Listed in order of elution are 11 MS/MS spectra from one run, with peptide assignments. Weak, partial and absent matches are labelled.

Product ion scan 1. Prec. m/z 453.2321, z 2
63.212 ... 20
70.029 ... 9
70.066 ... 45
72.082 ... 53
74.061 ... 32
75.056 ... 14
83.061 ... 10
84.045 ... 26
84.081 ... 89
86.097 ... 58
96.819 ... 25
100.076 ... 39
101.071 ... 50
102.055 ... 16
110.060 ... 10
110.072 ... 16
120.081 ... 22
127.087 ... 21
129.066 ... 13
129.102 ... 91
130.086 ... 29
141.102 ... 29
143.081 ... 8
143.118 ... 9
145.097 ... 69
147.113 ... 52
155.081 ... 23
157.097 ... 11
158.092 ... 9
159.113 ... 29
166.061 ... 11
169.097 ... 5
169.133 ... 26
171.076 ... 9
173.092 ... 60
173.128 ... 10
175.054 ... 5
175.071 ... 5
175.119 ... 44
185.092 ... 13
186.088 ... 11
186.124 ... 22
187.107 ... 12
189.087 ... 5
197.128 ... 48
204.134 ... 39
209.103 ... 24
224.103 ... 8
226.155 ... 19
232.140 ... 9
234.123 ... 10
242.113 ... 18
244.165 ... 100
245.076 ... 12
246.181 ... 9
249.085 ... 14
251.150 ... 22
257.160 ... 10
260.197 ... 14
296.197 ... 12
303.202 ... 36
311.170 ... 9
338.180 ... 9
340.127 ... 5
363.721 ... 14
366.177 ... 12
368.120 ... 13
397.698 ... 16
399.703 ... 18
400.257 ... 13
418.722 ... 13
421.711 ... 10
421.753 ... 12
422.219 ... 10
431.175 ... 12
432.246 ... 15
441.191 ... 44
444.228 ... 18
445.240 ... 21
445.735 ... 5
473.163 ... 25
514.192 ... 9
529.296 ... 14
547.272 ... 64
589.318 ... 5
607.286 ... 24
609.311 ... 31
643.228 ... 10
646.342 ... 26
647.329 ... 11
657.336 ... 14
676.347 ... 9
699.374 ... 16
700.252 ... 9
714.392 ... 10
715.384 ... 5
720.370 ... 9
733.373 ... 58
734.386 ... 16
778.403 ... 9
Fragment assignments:
147.113: y1 +K
246.181: y2 +V
432.246: y3 +E(cam)
547.272: y4 +D
646.342: y5 +V
733.373: y6 +S
173.092: b2 +AT
129.102: y1-18
130.086: y1-17
155.081: b2-18
242.113: b3-18
145.097: a2
444.228: prec-18^2+
72.082: imm. V
74.061: imm. T
84.081: imm. K-17
Assignment: ATSVDE(cam)VK (35%) / ATSVDEVK(cam) (35%)
Neutral mass: 904.450 Da

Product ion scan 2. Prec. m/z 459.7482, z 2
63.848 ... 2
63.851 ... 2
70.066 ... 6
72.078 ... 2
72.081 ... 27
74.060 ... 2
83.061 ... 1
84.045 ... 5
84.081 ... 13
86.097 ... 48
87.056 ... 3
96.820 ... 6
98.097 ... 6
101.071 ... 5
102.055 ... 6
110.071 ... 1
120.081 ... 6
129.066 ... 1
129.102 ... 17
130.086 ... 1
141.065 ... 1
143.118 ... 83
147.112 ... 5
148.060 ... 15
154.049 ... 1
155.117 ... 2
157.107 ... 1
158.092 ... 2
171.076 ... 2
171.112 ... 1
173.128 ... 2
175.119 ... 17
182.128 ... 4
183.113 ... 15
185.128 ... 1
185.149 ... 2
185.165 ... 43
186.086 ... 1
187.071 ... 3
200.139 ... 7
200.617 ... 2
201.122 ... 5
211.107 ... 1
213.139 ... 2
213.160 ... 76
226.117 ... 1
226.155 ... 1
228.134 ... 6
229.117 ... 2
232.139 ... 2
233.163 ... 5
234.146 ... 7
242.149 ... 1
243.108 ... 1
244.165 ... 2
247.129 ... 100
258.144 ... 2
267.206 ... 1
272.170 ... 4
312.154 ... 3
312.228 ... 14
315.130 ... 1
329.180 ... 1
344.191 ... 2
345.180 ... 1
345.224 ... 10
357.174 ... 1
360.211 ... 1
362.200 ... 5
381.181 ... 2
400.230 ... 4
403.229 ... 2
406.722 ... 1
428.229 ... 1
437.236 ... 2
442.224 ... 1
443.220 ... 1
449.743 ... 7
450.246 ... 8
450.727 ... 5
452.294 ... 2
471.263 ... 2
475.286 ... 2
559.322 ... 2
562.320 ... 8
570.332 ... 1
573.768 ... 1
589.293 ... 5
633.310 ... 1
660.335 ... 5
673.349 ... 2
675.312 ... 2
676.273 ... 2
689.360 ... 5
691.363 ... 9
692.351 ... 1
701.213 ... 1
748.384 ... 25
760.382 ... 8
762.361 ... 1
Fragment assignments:
147.112: y1 +K
234.146: y2 +S
362.200: y3 +Q
475.286: y4 +L
562.320: y5 +S
691.363: y6 +E
748.384: y7 +G
171.112: b1 +(cam)-L
228.134: b2 +G
357.174: b3 +E
129.102: y1-18
130.086: y1-17
344.191: y3-18
345.180: y3-17
673.349: y6-18
143.118: a1
200.139: a2
329.180: a3
84.045: imm. E-18
84.081: imm. K-17
86.097: imm. L/I
101.071: imm. Q
102.055: imm. E
Assignment: (cam)-LGESLQSK (70%)
Neutral mass: 917.482 Da

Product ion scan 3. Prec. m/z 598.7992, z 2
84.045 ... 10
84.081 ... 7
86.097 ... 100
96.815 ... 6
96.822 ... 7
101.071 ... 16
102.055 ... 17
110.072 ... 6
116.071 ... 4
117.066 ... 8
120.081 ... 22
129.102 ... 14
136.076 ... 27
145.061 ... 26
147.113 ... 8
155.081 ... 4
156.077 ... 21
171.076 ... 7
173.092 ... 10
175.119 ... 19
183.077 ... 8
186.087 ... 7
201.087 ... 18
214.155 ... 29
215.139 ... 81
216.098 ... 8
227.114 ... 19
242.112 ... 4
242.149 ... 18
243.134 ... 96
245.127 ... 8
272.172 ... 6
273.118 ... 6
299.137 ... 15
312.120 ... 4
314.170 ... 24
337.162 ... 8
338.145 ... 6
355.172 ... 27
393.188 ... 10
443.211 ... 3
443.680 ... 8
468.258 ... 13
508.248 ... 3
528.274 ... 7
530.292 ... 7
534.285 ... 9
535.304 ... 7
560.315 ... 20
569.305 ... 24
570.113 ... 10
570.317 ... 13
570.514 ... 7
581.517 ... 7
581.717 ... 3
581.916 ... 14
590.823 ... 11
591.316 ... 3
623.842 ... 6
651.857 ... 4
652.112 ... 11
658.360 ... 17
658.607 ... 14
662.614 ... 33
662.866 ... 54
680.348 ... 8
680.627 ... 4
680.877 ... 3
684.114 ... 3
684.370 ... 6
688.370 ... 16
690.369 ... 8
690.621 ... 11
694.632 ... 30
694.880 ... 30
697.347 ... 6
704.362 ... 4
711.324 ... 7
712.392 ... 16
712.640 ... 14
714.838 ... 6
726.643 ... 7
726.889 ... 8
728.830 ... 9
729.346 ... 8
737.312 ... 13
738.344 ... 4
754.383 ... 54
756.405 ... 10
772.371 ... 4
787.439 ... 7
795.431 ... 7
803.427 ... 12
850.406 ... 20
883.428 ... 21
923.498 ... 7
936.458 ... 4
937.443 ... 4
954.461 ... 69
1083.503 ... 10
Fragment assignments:
156.077: y1 +H
227.114: y2 +A
355.172: y3 +Q
468.258: y4 +I
569.305: y5 +T
754.383: y7 +GQ
883.428: y8 +E
954.461: y9 +A
1083.503: y10 +E
243.134: b2 +IE
314.170: b3 +A
443.211: b4 +E
729.346: b7 +GQT
337.162: y3-18
338.145: y3-17
936.458: y9-18
937.443: y9-17
711.324: b7-18
215.139: a2
173.092: int(EA-28)
183.077: int(EA-18)
186.087: int(GQ)
201.087: int(EA)
214.155: int(IQ-28)
242.149: int(IQ)
84.045: imm. E-18
86.097: imm. L/I
101.071: imm. Q
102.055: imm. E
110.072: imm. H
Assignment: IEAEGQTIQAH (99%)
Intensity explained: 49%
Neutral mass: 1195.584 Da
Termini: one end was not made by the enzyme
Order not shown by the fragments: G5-Q6

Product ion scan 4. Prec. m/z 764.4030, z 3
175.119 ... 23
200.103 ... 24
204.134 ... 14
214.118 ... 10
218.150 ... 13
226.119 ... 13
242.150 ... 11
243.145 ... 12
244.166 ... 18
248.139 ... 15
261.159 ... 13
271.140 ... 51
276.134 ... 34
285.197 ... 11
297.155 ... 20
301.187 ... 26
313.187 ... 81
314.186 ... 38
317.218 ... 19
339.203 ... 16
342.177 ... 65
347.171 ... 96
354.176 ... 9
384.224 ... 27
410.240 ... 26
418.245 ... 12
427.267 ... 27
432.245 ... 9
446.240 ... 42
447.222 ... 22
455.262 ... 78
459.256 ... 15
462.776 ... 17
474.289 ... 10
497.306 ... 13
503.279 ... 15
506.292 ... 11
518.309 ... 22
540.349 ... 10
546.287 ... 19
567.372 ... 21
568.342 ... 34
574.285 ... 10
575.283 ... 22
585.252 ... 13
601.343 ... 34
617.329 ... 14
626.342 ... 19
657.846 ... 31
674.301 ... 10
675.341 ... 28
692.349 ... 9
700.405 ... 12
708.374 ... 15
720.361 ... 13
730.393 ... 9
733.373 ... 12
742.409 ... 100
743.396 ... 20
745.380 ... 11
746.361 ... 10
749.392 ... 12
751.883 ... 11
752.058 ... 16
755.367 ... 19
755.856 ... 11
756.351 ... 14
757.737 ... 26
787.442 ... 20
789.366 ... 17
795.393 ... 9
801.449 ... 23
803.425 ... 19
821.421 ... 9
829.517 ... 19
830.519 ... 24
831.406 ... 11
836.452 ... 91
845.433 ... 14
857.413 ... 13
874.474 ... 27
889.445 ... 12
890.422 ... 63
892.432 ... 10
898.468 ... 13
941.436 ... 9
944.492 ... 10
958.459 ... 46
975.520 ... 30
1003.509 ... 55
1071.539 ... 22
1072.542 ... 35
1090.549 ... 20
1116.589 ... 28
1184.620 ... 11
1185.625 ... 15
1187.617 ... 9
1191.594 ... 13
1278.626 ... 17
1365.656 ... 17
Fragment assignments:
175.119: y1 +R
601.343: y5
700.405: y6 +V
787.442: y7 +S
874.474: y8 +S
975.520: y9 +T
1090.549: y10 +D
1191.594: y11 +T
1278.626: y12 +S
1365.656: y13 +S
567.372: b5
462.776: b8^2+ +PM(ox)L
506.292: b9^2+ +S
657.846: b12^2+ +STD
708.374: b13^2+ +T
751.883: b14^2+ +S
795.393: b15^2+ +S
1072.542: y10-18
742.409: prec-64^3+
757.737: prec-18^3+
Assignment: RKPGKPM(ox)LSSTDTSSVAQLNR isolated at M+2 (95%)
Intensity explained: 21%
Neutral mass: 2290.187 Da (M+2 peak)
Order not shown by the fragments: R1-K5, P6-L8, A17-N20

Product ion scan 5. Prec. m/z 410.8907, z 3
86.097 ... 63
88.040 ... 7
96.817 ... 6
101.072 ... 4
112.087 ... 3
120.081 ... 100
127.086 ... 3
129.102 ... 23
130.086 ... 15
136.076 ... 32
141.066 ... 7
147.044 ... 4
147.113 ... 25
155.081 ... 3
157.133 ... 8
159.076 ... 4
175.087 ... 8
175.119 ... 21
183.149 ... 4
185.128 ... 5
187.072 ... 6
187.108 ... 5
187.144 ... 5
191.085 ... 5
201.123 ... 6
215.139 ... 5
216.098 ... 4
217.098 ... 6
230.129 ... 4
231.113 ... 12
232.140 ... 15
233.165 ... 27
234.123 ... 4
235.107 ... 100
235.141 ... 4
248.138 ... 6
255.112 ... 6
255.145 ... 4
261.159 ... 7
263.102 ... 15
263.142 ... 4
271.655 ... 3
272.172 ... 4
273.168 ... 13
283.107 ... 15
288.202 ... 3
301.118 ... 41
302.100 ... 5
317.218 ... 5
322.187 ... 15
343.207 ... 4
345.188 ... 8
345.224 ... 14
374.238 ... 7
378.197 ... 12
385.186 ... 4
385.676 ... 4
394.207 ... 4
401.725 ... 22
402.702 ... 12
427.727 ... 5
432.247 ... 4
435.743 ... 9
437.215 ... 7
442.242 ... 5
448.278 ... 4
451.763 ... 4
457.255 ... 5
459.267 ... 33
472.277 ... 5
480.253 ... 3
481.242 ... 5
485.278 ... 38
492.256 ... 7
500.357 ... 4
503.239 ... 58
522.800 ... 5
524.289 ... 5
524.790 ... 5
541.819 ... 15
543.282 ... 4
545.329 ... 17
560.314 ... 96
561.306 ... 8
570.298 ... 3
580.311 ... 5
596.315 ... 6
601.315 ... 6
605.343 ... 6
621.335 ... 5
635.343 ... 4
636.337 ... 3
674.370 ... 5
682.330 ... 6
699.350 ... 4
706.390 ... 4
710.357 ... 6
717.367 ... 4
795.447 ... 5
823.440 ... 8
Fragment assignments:
147.113: y1 +K
317.218: y3 +GI
432.247: y4 +N(deam)
674.370: y6 +LE
522.800: y9^2+ +LEK
580.311: y10^2+ +D
187.072: b2 +AD
129.102: y1-18
130.086: y1-17
543.282: y5-18
457.255: y8-18^2+
159.076: a2
86.097: imm. L/I
88.040: imm. D
Assignment: ADLEKLEN(deam)GIK (75%)
Neutral mass: 1229.650 Da

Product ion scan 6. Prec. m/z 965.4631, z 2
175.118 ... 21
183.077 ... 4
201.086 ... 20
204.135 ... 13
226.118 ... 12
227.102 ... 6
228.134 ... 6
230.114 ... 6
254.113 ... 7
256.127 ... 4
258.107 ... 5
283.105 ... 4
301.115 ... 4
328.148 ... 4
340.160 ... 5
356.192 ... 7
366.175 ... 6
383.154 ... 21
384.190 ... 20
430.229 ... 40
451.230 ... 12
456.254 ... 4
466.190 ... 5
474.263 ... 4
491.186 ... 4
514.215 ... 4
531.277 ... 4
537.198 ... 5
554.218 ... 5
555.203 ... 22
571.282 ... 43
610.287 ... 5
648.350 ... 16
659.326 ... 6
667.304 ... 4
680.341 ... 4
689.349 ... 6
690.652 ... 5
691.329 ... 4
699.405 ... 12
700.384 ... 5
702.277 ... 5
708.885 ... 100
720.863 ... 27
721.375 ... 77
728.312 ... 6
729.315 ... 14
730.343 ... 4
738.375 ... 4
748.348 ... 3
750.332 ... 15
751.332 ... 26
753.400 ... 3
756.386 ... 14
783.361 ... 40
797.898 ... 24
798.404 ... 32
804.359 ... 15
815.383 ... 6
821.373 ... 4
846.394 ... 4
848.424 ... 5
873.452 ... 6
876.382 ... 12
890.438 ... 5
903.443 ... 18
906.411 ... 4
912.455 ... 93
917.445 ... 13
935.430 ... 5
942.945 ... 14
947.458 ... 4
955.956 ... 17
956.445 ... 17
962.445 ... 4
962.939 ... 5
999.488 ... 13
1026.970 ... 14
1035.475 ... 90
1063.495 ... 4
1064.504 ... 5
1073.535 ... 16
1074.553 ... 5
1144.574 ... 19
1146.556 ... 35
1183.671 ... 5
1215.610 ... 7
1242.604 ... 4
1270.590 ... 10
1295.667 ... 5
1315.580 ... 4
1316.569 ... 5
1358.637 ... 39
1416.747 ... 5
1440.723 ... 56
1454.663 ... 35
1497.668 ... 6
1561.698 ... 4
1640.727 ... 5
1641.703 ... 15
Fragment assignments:
175.118: y1 +R
659.326: y6
873.452: y8 +LT
1146.556: y11 +SGE
1358.637: y13 +PD
815.383: y15^2+ +RD
456.254: b4
571.282: b5 +D
783.361: b7 +PD
1270.590: b12
748.348: b15^2+ +PAG
955.956: prec-18^2+
956.445: prec-17^2+
Assignment: LGERDPDSGELTPAGMQR isolated at M+1 (80%)
Neutral mass: 1928.912 Da (M+1 peak)

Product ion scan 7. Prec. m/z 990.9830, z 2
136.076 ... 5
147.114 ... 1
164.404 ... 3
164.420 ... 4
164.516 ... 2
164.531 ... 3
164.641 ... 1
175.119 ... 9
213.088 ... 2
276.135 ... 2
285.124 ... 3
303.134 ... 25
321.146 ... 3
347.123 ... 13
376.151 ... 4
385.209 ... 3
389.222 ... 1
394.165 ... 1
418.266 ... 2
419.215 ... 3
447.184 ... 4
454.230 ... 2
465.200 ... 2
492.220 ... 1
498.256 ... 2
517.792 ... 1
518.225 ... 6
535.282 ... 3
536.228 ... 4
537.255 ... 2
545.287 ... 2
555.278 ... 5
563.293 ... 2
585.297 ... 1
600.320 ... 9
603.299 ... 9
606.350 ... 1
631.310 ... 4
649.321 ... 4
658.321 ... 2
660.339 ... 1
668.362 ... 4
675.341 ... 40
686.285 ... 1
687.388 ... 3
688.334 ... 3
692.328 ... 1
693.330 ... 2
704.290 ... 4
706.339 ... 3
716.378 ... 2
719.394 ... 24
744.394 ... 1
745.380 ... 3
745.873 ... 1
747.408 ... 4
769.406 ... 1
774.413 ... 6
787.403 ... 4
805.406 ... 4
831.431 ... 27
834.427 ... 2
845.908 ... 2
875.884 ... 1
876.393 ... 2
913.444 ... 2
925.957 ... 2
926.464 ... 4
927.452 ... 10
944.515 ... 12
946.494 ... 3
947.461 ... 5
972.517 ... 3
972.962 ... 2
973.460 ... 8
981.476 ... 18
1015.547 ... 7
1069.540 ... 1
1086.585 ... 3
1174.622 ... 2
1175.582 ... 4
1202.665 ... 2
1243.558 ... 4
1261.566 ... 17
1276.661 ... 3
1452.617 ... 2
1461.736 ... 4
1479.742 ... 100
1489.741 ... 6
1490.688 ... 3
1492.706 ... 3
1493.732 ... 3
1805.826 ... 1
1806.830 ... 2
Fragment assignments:
175.119: y1 +R
719.394: y6
834.427: y7 +D
1276.661: y11
925.957: y17^2+
492.220: b5
704.290: b7 +PD
1261.566: b12
1805.826: b17
686.285: b7-18
1243.558: b12-18
981.476: prec-18^2+
136.076: imm. Y
926.464: y17^2+ iso1
1806.830: b17 iso1
Assignment: EAGPHPDILSEDPAGYRR isolated at M+1 (75%)
Neutral mass: 1979.951 Da (M+1 peak)

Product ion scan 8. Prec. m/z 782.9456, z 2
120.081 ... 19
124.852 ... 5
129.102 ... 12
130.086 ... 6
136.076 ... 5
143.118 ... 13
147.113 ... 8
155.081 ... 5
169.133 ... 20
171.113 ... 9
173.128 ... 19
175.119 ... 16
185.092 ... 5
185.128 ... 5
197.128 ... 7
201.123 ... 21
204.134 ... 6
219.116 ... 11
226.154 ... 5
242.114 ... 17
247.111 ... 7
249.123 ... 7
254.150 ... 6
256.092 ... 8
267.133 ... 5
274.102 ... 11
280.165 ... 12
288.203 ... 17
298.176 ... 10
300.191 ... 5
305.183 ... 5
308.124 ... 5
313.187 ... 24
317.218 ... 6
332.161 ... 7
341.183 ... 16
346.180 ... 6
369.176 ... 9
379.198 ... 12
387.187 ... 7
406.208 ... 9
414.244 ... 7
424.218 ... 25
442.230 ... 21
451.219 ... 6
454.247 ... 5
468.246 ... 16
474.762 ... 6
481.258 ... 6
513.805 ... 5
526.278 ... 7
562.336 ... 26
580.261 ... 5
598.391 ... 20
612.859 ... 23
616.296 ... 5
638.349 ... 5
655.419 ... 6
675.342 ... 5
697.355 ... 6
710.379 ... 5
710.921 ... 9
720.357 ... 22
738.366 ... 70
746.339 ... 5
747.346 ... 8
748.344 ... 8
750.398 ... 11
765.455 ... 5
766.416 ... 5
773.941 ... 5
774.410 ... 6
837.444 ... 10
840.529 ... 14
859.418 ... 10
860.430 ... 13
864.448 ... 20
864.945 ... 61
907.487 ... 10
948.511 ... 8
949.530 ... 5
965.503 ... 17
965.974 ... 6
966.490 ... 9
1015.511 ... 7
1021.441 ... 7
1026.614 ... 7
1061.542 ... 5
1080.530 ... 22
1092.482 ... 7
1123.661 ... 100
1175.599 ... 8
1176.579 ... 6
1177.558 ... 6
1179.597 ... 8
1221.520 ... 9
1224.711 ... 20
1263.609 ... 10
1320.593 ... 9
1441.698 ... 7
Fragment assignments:
147.113: y1 +K
317.218: y3 +GL
598.391: y6 +PAL
840.529: y8 +GK(cam)
1026.614: y9 +W
513.805: y9^2+
1123.661: y10 +P
562.336: y10^2+
1224.711: y11 +T
612.859: y11^2+
710.921: y13^2+ +PV
242.114: b3 +SGP
341.183: b4 +V
442.230: b5 +T
129.102: y1-18
130.086: y1-17
300.191: y3-17
424.218: b5-18
313.187: a4
773.941: prec-18^2+
254.150: int(GPV)
280.165: int(PVT-18)
298.176: int(PVT)
526.278: int(PWGK(cam))
Assignment: SGPVTPWGK(cam)PALGLK (70%)
Neutral mass: 1563.877 Da

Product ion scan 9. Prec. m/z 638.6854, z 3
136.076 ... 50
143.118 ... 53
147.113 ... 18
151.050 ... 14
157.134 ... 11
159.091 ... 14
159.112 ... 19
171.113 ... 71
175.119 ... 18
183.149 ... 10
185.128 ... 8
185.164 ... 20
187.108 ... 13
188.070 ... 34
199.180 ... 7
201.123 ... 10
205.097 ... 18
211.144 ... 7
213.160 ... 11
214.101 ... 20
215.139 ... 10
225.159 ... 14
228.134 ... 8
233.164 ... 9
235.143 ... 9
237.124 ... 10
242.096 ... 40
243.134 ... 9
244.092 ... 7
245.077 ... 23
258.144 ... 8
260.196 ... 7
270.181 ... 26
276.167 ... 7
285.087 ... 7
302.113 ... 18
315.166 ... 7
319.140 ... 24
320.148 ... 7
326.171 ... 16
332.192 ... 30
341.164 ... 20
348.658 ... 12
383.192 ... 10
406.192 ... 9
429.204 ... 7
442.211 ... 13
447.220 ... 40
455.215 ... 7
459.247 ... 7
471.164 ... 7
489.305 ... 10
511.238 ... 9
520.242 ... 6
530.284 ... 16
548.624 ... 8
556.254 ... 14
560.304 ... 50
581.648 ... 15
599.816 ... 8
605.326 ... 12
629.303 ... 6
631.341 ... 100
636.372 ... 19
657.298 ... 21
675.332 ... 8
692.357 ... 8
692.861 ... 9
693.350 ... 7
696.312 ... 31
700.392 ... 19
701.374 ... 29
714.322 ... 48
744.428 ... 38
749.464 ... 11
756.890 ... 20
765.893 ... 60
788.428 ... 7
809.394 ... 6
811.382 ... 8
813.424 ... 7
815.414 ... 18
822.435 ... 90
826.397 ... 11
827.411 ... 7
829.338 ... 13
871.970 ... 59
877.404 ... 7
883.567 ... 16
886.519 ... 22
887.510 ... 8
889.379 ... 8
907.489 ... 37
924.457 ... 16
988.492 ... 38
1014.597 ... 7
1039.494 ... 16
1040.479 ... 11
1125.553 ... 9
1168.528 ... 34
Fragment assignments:
147.113: y1 +K
260.196: y2 +L
489.305: y4 +TQ
636.372: y5 +F
886.519: y7 +HL
701.374: y11^2+
765.893: y12^2+ +E
822.435: y13^2+ +L
548.624: y13^3+
871.970: y14^2+ +V
581.648: y14^3+
907.489: y15^2+ +A
605.326: y15^3+
171.113: b2 +VA
270.181: b3 +V
692.861: y11-17^2+
756.890: y12-18^2+
813.424: y13-18^2+
143.118: a2
Assignment: VAVLEEEEKHLFTQLK isolated at M+1 (99%)
Intensity explained: 30%
Neutral mass: 1913.034 Da (M+1 peak)
Order not shown by the fragments: E6-K9, H10-L11, T13-Q14

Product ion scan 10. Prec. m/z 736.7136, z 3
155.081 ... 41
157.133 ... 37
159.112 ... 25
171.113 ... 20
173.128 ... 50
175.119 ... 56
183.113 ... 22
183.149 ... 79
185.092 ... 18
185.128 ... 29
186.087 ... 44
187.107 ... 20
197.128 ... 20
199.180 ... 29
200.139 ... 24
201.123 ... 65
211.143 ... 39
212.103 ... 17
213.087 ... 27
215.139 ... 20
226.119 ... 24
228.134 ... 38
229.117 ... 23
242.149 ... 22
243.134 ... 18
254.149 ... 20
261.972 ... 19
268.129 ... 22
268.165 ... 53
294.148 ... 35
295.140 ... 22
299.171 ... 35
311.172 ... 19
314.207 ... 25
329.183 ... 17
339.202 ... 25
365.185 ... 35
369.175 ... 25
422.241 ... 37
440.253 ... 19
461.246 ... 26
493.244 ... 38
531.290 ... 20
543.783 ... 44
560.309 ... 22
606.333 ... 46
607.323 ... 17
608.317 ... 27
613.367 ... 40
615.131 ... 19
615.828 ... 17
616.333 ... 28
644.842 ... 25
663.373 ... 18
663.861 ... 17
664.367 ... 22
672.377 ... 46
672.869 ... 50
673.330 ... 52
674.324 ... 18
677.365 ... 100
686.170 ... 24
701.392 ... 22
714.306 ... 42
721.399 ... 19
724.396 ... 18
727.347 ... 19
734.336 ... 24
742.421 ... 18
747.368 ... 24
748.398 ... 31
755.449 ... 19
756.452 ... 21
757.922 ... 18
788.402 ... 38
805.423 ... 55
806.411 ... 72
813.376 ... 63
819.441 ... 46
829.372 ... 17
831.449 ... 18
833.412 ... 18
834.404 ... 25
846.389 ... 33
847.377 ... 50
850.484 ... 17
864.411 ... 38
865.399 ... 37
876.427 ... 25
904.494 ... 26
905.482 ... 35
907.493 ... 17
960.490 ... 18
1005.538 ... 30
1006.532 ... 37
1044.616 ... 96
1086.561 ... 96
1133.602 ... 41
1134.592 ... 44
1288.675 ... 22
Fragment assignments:
294.148: y2 +M(ox)K
365.185: y3 +A
493.244: y4 +Q
606.333: y5 +I
677.365: y6 +A
805.423: y7 +Q
904.494: y8 +V
1005.538: y9 +T
1133.602: y11 +GA
672.377: y13^2+ +PI
850.484: y17^2+
865.399: b8
613.367: y6-64
788.402: y7-17
663.373: y13-18^2+
663.861: y13-17^2+
213.087: b2-18
847.377: b8-18
242.149: int(IGA)
254.149: int(GVP)
268.165: int(PIG)
299.171: int(VQA)
311.172: int(TVQ-18)
329.183: int(TVQ)
339.202: int(PIGA)
440.253: int(PIGAT)
664.367: y13-17^2+ iso1
Assignment: ETYN(deam)SLGVPIGATVQAIQAM(ox)K (50%) / ETYNSLGVPIGATVQ(deam)AIQAM(ox)K (30%) / ETYNSLGVPIGATVQAIQAM(ox)K isolated at M+1 (15%)
Neutral mass: 2207.119 Da

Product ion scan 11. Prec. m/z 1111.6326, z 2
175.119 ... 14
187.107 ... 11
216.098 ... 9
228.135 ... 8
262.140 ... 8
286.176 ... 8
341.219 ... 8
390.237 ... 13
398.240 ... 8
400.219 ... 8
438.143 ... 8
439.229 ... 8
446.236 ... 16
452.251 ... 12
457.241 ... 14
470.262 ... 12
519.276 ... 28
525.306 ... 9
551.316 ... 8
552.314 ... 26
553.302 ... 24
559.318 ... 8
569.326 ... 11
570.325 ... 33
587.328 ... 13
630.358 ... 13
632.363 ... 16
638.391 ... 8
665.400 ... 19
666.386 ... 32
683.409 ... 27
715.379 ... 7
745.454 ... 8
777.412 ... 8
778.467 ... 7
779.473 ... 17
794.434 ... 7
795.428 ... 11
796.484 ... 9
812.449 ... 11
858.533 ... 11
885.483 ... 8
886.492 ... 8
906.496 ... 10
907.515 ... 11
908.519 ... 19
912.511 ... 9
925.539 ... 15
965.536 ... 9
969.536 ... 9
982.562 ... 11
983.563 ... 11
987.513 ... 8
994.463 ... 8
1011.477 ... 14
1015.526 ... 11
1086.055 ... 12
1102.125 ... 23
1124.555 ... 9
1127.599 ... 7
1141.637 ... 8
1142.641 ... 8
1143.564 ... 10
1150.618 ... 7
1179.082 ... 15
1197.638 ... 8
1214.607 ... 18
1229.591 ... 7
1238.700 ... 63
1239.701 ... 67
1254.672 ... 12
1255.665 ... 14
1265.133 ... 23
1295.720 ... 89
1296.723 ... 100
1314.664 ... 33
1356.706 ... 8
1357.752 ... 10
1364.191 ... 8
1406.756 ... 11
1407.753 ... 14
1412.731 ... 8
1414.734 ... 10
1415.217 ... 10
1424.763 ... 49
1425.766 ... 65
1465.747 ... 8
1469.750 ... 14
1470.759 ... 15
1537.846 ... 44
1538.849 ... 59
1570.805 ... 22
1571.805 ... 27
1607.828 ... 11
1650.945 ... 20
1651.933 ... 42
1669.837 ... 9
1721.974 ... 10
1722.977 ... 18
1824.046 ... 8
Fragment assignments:
262.140: y2 +DK
390.237: y3 +K
519.276: y4 +E
632.363: y5 +I
745.454: y6 +L
858.533: y7 +L
1141.637: y10 +PGE
1238.700: y11 +P
1295.720: y12 +G
1424.763: y13 +E
1537.846: y14 +L
1650.945: y15 +L
1721.974: y16 +A
398.240: b4
570.325: b6 +TA
683.409: b7 +L
796.484: b8 +L
925.539: b9 +E
982.562: b10 +G
1406.756: y13-18
1407.753: y13-17
552.314: b6-18
553.302: b6-17
665.400: b7-18
666.386: b7-17
779.473: b8-17
907.515: b9-18
908.519: b9-17
965.536: b10-17
1102.125: prec-17^2+
286.176: int(TAL)
400.219: int(LNTA)
983.563: b10 iso1
1142.641: y10 iso1
1239.701: y11 iso1
1296.723: y12 iso1
1425.766: y13 iso1
1538.849: y14 iso1
1722.977: y16 iso1
Assignment: IGLNTALLEGPPGELLIEKDK isolated at M+2 (99%)
Intensity explained: 59%
Neutral mass: 2221.251 Da (M+2 peak)
Order not shown by the fragments: I1-N4, P12-E14, D20-K21

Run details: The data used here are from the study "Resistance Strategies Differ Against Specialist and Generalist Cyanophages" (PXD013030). Cleavage enzyme: trypsin. Fragmentation by HCD; spectra measured on Q Exactive.